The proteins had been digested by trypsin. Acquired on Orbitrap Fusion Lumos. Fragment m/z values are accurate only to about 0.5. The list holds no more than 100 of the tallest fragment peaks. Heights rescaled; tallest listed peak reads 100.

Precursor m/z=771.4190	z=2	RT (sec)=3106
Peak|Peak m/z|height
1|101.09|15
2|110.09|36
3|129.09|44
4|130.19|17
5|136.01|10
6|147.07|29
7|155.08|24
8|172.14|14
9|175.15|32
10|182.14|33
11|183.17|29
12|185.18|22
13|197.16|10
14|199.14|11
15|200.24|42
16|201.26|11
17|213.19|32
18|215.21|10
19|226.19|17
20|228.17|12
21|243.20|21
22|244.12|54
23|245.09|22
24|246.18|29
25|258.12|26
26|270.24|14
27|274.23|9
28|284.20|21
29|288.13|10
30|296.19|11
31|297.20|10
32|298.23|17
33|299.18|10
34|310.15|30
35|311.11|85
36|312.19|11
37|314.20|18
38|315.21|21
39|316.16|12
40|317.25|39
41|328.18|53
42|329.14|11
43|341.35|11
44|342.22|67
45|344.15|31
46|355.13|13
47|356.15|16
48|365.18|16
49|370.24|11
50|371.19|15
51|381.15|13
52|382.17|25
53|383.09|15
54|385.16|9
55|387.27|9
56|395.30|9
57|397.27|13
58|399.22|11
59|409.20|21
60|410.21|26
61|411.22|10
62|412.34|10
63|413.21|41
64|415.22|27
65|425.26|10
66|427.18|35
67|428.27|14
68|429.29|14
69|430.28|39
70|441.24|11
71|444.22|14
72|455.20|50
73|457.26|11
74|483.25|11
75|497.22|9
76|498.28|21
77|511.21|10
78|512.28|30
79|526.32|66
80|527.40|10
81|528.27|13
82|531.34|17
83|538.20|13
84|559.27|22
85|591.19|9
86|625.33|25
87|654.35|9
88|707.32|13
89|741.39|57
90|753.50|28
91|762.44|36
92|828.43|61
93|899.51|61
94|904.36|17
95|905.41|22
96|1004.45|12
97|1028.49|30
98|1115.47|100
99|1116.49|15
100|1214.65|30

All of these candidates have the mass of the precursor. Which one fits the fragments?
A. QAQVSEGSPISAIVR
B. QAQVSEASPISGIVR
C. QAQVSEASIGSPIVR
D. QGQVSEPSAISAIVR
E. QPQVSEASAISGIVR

Option B: QAQVSEASPISGIVR. The b and y ions that match come to 11 for A, 17 for B, 15 for C, 9 for D and 7 for E.

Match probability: 99%
Peak annotations: a1 = 101.09, a2 = 172.14, y1 = 175.15, b2-H2O = 182.14, b2 = 200.24, y2 = 274.23, b3-H2O = 310.15, b3-NH3 = 311.11, b3 = 328.18, y3-NH3 = 370.24, y7 2+ = 371.19, y3 = 387.27, a4 = 399.22, b4-H2O = 409.20, b4-NH3 = 410.21, b4-NH3 13C = 411.22, b4 = 427.18, y4 = 444.22, b5-NH3 = 497.22, y5 = 531.34, b6-H2O = 625.33, y14 2+ = 707.32, y7 = 741.39, parent-H2O 2+ = 762.44, y8 = 828.43, y9 = 899.51, y10 = 1028.49, y11 = 1115.47, y11 13C = 1116.49, y12 = 1214.65